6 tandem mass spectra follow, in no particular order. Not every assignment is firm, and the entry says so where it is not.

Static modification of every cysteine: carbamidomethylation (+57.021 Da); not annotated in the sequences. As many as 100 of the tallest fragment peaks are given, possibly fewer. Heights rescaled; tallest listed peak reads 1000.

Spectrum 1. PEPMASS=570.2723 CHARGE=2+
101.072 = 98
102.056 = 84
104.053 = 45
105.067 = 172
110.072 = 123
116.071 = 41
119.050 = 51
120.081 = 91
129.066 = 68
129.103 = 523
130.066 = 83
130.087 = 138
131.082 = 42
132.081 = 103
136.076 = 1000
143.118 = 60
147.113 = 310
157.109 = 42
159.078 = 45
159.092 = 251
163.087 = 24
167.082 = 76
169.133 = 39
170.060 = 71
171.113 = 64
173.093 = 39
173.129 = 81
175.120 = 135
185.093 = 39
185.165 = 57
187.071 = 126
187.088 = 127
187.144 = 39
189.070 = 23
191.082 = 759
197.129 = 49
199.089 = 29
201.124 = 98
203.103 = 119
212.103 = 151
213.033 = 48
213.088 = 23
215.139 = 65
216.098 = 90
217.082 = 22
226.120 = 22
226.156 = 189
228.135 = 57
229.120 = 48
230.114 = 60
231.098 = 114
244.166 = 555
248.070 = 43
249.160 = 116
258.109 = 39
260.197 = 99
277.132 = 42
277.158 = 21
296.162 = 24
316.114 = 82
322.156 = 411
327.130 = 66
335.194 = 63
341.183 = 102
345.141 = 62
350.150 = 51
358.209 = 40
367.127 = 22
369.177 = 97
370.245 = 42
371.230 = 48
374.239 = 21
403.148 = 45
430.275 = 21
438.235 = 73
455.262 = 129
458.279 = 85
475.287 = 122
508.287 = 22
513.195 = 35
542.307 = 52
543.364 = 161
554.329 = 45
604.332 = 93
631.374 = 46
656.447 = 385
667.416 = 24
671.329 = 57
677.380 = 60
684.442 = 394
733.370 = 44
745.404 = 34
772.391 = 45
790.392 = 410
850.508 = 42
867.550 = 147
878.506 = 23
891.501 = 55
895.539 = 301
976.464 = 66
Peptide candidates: {"YWGEESQLK": "secure, 99%"}
Precursor mass error: +0.5 ppm; Share of listed intensity explained: 36%; Organism: Neurospora crassa; Observed mass: 1138.530 Da
Marked peaks: 101.072 (imm(Q)), 102.056 (imm(E)), 129.103 (y1-H2O), 130.087 (y1-NH3), 136.076 (imm(Y)), 147.113 (y1), 159.092 (imm(W)), 260.197 (y2), 316.114 (int GEE), 322.156 (a2), 327.130 (int ESQ-H2O), 345.141 (int ESQ), 350.150 (b2), 370.245 (y3-H2O), 371.230 (y3-NH3), 403.148 (int GEES), 475.287 (y4), 604.332 (y5), 733.370 (y6), 772.391 (y7-H2O), 790.392 (y7), 976.464 (y8)

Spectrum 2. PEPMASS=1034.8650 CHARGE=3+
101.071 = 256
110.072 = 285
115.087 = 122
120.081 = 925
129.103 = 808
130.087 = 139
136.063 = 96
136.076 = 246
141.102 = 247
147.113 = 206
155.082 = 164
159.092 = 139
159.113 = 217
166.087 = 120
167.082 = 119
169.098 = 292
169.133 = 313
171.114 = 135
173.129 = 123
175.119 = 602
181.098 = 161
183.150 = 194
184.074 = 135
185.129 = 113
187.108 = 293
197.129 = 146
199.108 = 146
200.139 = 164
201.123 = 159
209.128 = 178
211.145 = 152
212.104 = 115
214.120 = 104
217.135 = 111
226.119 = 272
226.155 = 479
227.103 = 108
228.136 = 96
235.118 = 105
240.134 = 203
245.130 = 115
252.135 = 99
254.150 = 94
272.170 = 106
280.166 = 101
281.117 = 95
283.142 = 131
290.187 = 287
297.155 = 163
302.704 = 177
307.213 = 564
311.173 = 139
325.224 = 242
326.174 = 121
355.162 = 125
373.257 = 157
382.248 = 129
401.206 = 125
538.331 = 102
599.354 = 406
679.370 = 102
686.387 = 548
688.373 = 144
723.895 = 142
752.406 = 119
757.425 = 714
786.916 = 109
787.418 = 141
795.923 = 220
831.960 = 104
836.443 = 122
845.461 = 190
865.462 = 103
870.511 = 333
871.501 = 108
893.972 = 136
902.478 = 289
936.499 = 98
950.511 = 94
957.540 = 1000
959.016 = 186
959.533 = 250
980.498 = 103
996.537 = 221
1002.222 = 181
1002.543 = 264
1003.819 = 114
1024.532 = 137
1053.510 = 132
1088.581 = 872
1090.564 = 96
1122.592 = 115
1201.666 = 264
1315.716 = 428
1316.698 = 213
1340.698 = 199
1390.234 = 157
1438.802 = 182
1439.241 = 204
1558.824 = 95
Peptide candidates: {"KPVGGVGS[Phospho]RPGTAGTAAGSVNLMSLASPEVVR": "uncertain, 60%", "KPVGGVGSRPGTAGT[Phospho]AAGSVNLMSLASPEVVR": "outside chance, 20%", "KPVGGVGSRPGT[Phospho]AGTAAGSVNLMSLASPEVVR": "outside chance, 20%"}
Localization is not certain.
Organism: Neurospora crassa; Observed mass: 3101.573 Da
Marked peaks, assuming the first: 155.082 (int PG), 159.113 (int SV-CO), 169.098 (int SV-H2O), 169.133 (int PV-CO), 173.129 (int SL-CO), 175.119 (y1), 185.129 (int LA), 187.108 (int SV), 197.129 (int PV), 199.108 (int PE-CO), 200.139 (int NL-CO), 201.123 (int SL), 209.128 (b2-NH3), 214.120 (int VN), 226.155 (b2), 227.103 (int PE), 228.136 (int NL), 254.150 (int PVG), 307.213 (b3-H2O), 311.173 (int PVGG), 325.224 (b3), 326.174 (int PEV), 373.257 (y3), 382.248 (b4), 538.331 (b6), 599.354 (y5), 686.387 (y6), 688.373 (b16-H3PO4(2+)), 723.895 (b17-H3PO4(2+)), 752.406 (b18-H3PO4(2+)), 757.425 (y7), 795.923 (b19-H3PO4(2+)), 845.461 (b20-H3PO4(2+)), 870.511 (y8), 902.478 (b21-H3PO4(2+)), 957.540 (y9), 959.016 (b22-H3PO4(2+)), 1002.222 (precursor-H3PO4(3+)), 1024.532 (b23-H3PO4(2+)), 1088.581 (y10), 1201.666 (y11), 1315.716 (y12), 1316.698 (b29-H3PO4(2+)), 1340.698 (y29-H3PO4(2+)), 1390.234 (y30-H3PO4(2+)), 1439.241 (y30(2+)), 1558.824 (y15)

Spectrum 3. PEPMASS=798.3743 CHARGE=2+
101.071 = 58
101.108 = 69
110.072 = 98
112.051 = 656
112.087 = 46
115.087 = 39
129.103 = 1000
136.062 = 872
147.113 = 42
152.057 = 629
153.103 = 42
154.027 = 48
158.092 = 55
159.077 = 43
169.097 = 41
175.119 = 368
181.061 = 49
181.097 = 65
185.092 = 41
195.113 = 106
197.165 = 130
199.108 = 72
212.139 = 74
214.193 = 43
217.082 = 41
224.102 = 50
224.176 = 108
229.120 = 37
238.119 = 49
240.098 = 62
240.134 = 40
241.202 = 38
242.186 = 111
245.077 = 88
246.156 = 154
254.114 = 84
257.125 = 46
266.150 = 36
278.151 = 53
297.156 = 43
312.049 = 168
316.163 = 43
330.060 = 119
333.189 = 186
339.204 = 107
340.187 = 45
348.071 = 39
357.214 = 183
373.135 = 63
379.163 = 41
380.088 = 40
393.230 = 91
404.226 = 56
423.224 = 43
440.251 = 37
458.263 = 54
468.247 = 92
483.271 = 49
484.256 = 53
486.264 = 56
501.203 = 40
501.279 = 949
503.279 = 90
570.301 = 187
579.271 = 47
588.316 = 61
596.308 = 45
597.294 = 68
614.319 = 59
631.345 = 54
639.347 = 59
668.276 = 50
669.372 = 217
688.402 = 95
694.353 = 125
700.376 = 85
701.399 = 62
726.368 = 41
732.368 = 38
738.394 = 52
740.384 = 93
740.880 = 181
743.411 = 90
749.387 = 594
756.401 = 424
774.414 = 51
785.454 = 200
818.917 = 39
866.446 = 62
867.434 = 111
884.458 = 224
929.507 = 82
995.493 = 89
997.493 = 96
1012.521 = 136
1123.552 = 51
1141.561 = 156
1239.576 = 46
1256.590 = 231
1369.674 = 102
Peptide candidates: {"KLDEQQSVS[Phospho]PASAR": "secure, 99%"}
Precursor mass error: -0.7 ppm; Share of listed intensity explained: 46%; Organism: Neurospora crassa; Observed mass: 1594.734 Da
Marked peaks: 101.071 (imm(Q)), 101.108 (a1), 112.087 (imm(R-NH3)), 158.092 (y1-NH3), 159.077 (int AS), 169.097 (int PA), 175.119 (y1), 214.193 (a2), 217.082 (int DE-CO), 224.176 (b2-H2O), 229.120 (int LD), 242.186 (b2), 245.077 (int DE), 246.156 (y2), 257.125 (int QQ), 316.163 (y3-NH3), 333.189 (y3), 339.204 (b3-H2O), 340.187 (b3-NH3), 357.214 (b3), 373.135 (int DEQ), 404.226 (y4), 458.263 (a4), 468.247 (b4-H2O), 483.271 (y5-H2O), 484.256 (y5-NH3), 486.264 (b4), 501.279 (y5), 570.301 (y6-H3PO4), 596.308 (b5-H2O), 597.294 (b5-NH3), 614.319 (b5), 668.276 (y6), 669.372 (y7-H3PO4), 749.387 (precursor-H3PO4(2+)), 756.401 (y8-H3PO4), 884.458 (y9-H3PO4), 997.493 (b9-H3PO4), 1012.521 (y10-H3PO4), 1141.561 (y11-H3PO4), 1256.590 (y12-H3PO4), 1369.674 (y13-H3PO4)

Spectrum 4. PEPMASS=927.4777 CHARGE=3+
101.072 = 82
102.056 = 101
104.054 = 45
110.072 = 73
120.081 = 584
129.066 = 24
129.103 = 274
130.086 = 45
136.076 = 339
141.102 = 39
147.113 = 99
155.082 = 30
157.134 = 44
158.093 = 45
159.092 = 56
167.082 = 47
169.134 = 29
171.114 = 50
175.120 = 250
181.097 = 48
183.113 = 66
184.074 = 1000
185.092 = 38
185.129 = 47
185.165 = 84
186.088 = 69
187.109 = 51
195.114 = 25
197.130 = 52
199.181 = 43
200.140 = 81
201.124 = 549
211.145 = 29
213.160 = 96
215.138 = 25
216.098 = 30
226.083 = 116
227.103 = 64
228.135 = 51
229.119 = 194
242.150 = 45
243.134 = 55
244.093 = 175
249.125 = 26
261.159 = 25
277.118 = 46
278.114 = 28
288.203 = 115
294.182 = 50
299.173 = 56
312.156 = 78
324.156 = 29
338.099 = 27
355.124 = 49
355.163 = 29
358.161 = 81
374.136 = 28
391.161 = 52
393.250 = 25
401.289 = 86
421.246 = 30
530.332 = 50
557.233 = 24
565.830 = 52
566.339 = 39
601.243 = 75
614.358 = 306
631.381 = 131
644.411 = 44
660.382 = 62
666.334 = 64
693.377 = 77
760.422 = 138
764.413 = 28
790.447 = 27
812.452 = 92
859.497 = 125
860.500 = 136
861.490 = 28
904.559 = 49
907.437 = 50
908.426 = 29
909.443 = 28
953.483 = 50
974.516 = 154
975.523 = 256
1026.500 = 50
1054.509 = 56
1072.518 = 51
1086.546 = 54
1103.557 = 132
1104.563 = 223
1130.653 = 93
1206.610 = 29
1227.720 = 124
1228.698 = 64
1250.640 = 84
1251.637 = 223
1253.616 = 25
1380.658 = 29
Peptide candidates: {"QPIVNMGQGFFGYNPPEFILNAAKK": "probable, 90%"}
Precursor mass error: -1.6 ppm; Share of listed intensity explained: 27%; Organism: Neurospora crassa; Observed mass: 2779.411 Da
Marked peaks: 101.072 (a1), 102.056 (imm(E)), 104.054 (imm(M)), 120.081 (imm(F)), 129.103 (y1-H2O), 130.086 (y1-NH3), 136.076 (imm(Y)), 147.113 (y1), 299.173 (int LNA), 324.156 (int PPE), 421.246 (b4-NH3), 565.830 (y10(2+)), 614.358 (y11(2+)), 644.411 (y6), 666.334 (b6-NH3), 904.559 (y8), 907.437 (b9-H2O), 908.426 (b9-NH3), 1054.509 (b10-H2O), 1072.518 (b10), 1130.653 (y10), 1227.720 (y11)

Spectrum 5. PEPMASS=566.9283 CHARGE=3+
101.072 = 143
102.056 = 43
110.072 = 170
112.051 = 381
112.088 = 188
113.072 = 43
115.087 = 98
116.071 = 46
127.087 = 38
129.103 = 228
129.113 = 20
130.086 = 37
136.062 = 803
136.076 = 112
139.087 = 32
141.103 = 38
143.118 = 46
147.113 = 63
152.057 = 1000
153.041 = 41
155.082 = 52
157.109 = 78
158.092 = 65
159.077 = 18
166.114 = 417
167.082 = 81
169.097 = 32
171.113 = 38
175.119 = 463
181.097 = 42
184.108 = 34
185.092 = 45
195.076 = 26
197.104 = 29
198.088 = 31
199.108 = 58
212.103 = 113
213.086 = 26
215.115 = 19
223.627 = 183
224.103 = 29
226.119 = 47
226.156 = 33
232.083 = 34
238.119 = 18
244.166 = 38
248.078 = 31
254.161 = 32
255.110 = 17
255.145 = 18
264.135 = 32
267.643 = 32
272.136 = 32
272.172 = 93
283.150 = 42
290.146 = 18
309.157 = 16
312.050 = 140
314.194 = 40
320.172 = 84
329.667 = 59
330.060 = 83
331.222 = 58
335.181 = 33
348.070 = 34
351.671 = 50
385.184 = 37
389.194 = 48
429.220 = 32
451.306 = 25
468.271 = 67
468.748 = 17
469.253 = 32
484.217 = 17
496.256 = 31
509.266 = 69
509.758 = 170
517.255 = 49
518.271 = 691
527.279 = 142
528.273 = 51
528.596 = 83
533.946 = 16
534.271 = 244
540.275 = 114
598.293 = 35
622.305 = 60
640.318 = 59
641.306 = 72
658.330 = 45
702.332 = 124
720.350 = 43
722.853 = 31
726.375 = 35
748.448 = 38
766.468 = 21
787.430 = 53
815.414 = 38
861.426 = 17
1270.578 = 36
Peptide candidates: {"RYS[Phospho]QQGIQPDDRR": "secure, 99%"}
Precursor mass error: -0.3 ppm; Share of listed intensity explained: 31%; Organism: Neurospora crassa; Observed mass: 1697.763 Da
Marked peaks: 101.072 (imm(Q)), 112.088 (imm(R-NH3)), 129.113 (a1), 136.076 (imm(Y)), 157.109 (y1-H2O), 158.092 (y1-NH3), 166.114 (y2(2+)), 175.119 (y1), 215.115 (y3-NH3(2+)), 223.627 (y3(2+)), 272.136 (y4-H2O(2+)), 314.194 (y2-NH3), 320.172 (b2), 329.667 (y5(2+)), 331.222 (y2), 351.671 (b6-H3PO4(2+)), 385.184 (y6-NH3(2+)), 389.194 (b3-H3PO4), 429.220 (y3-NH3), 484.217 (int PDDR), 517.255 (b4-H3PO4), 534.271 (precursor-H3PO4(3+)), 598.293 (y10-NH3(2+)), 640.318 (y5-H2O), 641.306 (y5-NH3), 658.330 (y5), 702.332 (b6-H3PO4), 722.853 (y12-H3PO4(2+)), 815.414 (b7-H3PO4), 1270.578 (b11-H3PO4)

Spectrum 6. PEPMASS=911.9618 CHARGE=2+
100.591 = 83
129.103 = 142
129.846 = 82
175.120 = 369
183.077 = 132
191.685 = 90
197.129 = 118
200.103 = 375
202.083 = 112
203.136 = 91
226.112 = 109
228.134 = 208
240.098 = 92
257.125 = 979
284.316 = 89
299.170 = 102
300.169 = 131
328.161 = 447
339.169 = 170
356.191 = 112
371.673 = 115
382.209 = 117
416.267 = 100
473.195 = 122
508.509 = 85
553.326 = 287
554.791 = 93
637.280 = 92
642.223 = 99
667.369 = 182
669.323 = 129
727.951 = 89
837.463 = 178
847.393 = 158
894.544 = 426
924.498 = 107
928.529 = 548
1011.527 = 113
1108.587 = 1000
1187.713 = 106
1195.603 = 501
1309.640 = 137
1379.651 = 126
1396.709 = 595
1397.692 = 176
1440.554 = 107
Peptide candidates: {"AQGAVSNSPSSGLNHQLR": "secure, 99%"}
Precursor mass error: +0.5 ppm; Share of listed intensity explained: 65%; Organism: Neurospora crassa; Observed mass: 1821.909 Da
Marked peaks: 175.120 (y1), 183.077 (b2-NH3), 200.103 (b2), 202.083 (int SN), 228.134 (int LN), 240.098 (b3-NH3), 257.125 (b3), 300.169 (a4), 328.161 (b4), 356.191 (int QGAV), 416.267 (y3), 553.326 (y4), 554.791 (y10(2+)), 667.369 (y5), 837.463 (y7), 924.498 (y8), 1011.527 (y9), 1108.587 (y10), 1195.603 (y11), 1309.640 (y12), 1379.651 (y13-NH3), 1396.709 (y13)

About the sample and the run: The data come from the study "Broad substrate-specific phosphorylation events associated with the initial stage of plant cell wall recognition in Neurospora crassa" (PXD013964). Taxon: Neurospora crassa. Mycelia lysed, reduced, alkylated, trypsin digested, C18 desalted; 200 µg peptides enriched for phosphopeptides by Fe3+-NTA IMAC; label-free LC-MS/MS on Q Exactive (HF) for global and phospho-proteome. The proteins were cleaved with trypsin.